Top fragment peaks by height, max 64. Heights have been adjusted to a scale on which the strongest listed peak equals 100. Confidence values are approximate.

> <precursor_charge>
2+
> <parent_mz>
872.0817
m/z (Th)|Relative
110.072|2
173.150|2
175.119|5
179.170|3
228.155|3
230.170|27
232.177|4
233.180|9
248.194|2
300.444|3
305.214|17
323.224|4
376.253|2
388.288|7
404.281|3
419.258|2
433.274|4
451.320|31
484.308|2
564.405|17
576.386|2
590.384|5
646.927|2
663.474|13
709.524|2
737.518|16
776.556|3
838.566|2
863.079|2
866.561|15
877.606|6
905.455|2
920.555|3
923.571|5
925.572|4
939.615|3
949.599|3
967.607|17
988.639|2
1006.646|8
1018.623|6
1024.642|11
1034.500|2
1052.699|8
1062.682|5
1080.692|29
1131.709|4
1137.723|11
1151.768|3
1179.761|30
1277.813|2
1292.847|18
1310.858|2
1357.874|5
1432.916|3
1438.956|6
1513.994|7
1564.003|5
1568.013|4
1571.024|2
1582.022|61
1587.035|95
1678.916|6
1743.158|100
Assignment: (+304.21)-K(+304.21)ETIVLK(+304.21) (low); or (+304.21)-K(+304.21)ETLVLK(+304.21) (low)
Measured neutral mass: 1742.149 Da
Explained peaks for the leading candidate:
mz,ion
1743.158,precursor
451.320,y1
1179.761,b5
1080.692,b4
1292.847,b6
564.405,y2
967.607,b3
305.214,tag ion
737.518,b1
866.561,b2
663.474,y3
1006.646,y6
1052.699,a4
877.606,y5
1062.682,b4-H2O
590.384,b5++
949.599,b3-H2O
1151.768,a5
776.556,y4
939.615,a3
709.524,a1
988.639,y6-H2O
863.079,precursor-H2O++
838.566,a2
646.927,b6++

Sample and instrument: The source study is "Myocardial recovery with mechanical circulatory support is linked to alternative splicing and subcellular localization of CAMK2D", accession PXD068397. In terms of species, the sample is from Homo sapiens. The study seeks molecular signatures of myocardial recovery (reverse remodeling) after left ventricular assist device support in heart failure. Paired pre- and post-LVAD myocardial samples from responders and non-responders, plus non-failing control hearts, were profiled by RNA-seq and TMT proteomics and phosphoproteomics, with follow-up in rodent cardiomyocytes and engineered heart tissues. The peptides result from digestion with trypsin. Spectra from Q Exactive HF-X. Processing: isotope clusters collapsed and converted to charge 1; other peaks left as measured.